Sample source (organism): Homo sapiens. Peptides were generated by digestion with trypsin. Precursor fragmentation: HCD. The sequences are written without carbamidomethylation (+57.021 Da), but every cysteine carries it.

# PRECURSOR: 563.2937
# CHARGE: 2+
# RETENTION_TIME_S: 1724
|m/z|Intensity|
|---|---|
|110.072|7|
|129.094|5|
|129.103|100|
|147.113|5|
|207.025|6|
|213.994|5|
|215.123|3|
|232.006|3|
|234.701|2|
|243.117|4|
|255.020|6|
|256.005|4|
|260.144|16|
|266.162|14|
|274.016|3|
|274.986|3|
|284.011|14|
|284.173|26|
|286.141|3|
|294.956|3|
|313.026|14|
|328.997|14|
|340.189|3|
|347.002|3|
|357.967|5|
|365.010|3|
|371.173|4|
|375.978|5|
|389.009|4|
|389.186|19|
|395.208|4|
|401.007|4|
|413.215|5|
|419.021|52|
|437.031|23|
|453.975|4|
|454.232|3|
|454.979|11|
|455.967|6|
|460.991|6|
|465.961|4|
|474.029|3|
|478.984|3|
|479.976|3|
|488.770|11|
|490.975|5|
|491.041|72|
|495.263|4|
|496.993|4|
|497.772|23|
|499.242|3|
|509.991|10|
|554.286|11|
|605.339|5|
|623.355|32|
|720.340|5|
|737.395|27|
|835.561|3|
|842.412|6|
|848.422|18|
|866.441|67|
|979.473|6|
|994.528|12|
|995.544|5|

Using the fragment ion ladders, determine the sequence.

In neutral form, the 2+ precursor at m/z 563.2937 has a mass of 1124.573 Da.

y ladder, read from the C-terminal end, beginning with water plus a proton (19.018):
y1 147.113: +128.095 = K
y2 284.173: +137.060 = H
y3 413.215: +129.042 = E
y5 623.355: +210.140 = a mass that would fit L/I + P
y6 737.395: +114.040 = N
y7 866.441: +129.046 = E
y8 994.528: +128.087 = K
Spacing between the final y ion and MH+: 131.05 = M

b series | from N-terminus | start H+ (1.007):
b2 260.144: +259.137 = a mass that would fit K + M
b3 389.186: +129.042 = E
b? 842.412: +453.226 = an unassigned stretch
b? 979.473: +137.061 = H
Subtract the last b ion from the whole peptide (MH+, less water): 128.10 = K

These singly charged ions give only part of the sequence: MKEN<210.140>EHK.

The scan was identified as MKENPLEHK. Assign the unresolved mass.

210.140 Da is PL, whose residues add up to 210.137.
Peptide mass: 1124.565 Da (calculated).

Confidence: almost certain
Peak assignments:
147.113	y1
284.173	y2
413.215	y3
623.355	y5
737.395	y6
866.441	y7
994.528	y8
497.772	y8^2
260.144	b2
389.186	b3
842.412	b7
979.473	b8
129.103	y1-18
266.162	y2-18
395.208	y3-18
605.339	y5-18
848.422	y7-18
488.770	y8-18^2
243.117	b2-17
371.173	b3-18
554.286	p-18^2
340.189	int(PLE)
454.232	int(ENPL)
110.072	imm(H)